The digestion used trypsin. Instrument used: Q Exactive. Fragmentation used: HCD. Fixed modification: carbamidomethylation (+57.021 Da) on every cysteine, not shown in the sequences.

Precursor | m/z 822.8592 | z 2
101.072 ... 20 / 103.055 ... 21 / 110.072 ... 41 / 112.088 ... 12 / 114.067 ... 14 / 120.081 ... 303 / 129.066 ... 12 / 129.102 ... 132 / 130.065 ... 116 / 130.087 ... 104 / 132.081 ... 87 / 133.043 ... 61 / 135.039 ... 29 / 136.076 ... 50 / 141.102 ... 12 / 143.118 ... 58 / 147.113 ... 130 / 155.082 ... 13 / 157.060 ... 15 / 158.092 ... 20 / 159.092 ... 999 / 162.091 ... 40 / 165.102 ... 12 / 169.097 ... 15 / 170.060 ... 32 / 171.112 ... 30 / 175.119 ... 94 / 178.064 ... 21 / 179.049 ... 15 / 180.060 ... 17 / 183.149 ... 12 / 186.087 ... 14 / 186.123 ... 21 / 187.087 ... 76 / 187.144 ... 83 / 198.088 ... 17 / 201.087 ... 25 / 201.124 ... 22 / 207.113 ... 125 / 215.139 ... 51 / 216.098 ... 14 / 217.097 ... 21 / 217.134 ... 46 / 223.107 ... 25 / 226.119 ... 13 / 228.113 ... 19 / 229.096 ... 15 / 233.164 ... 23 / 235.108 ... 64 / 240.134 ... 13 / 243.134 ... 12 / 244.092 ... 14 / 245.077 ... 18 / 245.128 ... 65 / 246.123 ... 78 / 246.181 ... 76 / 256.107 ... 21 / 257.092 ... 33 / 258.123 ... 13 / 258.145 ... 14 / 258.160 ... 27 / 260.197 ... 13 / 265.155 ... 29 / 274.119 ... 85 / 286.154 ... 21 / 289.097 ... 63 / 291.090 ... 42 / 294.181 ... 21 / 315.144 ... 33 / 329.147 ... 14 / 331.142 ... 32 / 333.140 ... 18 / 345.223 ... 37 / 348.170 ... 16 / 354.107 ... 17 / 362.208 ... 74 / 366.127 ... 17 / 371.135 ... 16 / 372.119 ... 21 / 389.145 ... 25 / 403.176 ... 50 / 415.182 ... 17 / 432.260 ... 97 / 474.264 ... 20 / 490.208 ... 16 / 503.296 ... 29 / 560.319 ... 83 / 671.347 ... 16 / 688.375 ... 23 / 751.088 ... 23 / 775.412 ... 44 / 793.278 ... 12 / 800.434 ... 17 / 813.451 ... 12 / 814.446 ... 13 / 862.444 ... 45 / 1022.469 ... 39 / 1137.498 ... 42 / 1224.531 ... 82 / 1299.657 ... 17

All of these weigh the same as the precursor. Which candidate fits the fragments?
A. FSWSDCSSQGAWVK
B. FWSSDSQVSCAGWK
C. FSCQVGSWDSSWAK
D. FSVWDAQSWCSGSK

FSWSDCSSQGAWVK (A). b and y ions matched in the spectrum: 12 for A, 4 for B, 2 for C and 2 for D.

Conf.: 99%
Fragment assignments:
imm. W 159.09
imm. F 120.08
y1-H2O 129.10
y1 147.11
a2 207.11
y1-NH3 130.09
y3 432.26
internal SW 274.12
y5 560.32
y11 1224.53
internal SW-CO 246.12
y2 246.18
b2 235.11
imm. C(cam) 133.04
b3-H2O 403.18
y8 862.44
y7 775.41
y10 1137.50
y9 1022.47
internal GAW 315.14
y4 503.30
internal WV-CO 258.16
internal WSD 389.15
y6 688.38
internal WV 286.15
internal SW-H2O 256.11
b2-H2O 217.10
internal QG-CO 158.09
imm. Q 101.07
internal SQ-H2O 198.09
b4-H2O 490.21
internal WSD-H2O 371.14
y6-NH3 671.35
internal QG 186.09
internal SQ 216.10
internal AW 258.12
internal GA 129.07